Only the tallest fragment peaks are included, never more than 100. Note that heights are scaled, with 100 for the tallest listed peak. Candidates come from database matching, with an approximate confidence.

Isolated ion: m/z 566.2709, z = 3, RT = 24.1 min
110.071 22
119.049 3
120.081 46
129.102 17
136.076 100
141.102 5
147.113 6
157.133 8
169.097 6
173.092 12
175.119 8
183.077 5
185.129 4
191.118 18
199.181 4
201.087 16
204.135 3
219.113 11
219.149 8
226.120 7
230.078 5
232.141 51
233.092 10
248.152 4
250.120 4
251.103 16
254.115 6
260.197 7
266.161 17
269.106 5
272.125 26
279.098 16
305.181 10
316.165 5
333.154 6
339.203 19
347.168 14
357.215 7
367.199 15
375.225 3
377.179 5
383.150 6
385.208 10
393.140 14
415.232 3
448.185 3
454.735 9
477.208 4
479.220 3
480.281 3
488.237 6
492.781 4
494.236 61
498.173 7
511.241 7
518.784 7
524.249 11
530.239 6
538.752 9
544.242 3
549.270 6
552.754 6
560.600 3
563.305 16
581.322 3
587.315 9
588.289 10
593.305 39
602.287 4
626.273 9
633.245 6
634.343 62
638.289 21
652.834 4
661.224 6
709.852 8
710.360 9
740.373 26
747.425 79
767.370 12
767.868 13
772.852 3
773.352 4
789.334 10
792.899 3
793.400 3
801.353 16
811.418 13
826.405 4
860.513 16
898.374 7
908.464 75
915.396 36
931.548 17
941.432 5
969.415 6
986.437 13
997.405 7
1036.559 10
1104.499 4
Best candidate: YDNMHKPAFVFDGR (confidence 99%)
Elemental formula: C77H109N21O21S
Calculated mass: 1695.7828 Da
Precursor mass error: +4.8 ppm
Explained intensity: 53%
Cleavages seen: 13 of 13
Protein match: UDP-glucose 6-dehydrogenase (Celly_1354, F0RHE0)
Taxon: Cellulophaga lytica
Termini: one end was not made by the enzyme
Order not shown by the fragments: none
Peak labels:
110.071,imm H
120.081,imm F
136.076,imm Y
141.102,PA-CO internal
169.097,PA internal
175.119,y1
191.118,AF-CO internal
219.113,AF internal
230.078,DN internal
232.141,y2
251.103,a2
266.161,HK internal
269.106,MH internal
279.098,b2
316.165,PAF internal
347.168,y3
383.150,NMH internal
393.140,b3
415.232,PAFV internal
454.735,y8 2+
477.208,y4-NH3
479.220,b8 2+
494.236,y4
518.784,y9 2+
544.242,b9-NH3 2+
552.754,b9 2+
560.600,prec-NH3 3+
587.315,y10 2+
593.305,y5
602.287,b10 2+
652.834,y11 2+
709.852,y12 2+
710.360,y12 2+ M+1
740.373,y6
767.370,y13 2+
767.868,y13 2+ M+1
789.334,b6
793.400,y7-H2O
811.418,y7
908.464,y8
1036.559,y9
1104.499,b9

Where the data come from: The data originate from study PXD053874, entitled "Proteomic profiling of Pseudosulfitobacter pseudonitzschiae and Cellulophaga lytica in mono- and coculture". The study covers Cellulophaga lytica and Pseudosulfitobacter pseudonitzschiae. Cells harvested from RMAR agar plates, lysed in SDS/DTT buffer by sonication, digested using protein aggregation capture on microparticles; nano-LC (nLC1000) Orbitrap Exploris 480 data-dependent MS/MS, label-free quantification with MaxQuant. The sample: material: cells from agar colonies; medium: RMAR agar (1.2% agar). Enzyme: trypsin. Setup: Orbitrap Exploris 480, HCD.